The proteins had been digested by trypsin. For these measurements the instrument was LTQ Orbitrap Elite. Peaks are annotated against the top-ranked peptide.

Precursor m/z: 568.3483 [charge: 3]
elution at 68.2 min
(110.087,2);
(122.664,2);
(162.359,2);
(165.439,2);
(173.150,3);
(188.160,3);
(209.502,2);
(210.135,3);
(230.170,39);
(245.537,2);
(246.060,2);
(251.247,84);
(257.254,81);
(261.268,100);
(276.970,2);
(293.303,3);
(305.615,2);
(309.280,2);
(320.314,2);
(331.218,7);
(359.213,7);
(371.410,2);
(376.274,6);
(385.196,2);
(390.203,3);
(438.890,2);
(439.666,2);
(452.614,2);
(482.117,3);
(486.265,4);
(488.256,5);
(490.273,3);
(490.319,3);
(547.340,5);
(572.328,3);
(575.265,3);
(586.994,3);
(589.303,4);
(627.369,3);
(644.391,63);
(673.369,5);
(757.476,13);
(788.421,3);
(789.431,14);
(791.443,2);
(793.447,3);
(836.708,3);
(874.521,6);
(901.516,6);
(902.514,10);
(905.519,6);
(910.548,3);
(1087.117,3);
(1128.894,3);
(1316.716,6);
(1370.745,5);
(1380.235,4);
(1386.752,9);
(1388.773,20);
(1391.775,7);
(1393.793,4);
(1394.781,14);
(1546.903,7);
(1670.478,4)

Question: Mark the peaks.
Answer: 376.274 -> y1 +K(+229.16), 490.319 -> y2 +N, 547.340 -> y3 +G, 644.391 -> y4 +P, 757.476 -> y5 +L, 359.213 -> b1 +(+229.16)-E, 488.256 -> b2 +E, 589.303 -> b3 +T, 627.369 -> y4-NH3, 331.218 -> a1, 230.170 -> cleaved tag

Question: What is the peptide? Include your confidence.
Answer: {"(+229.16)-EETK(+229.16)LPGNK(+229.16)": "99%"}

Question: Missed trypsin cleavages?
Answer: Yes; the enzyme missed 1, after K4.

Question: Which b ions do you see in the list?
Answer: b1, b2 and b3.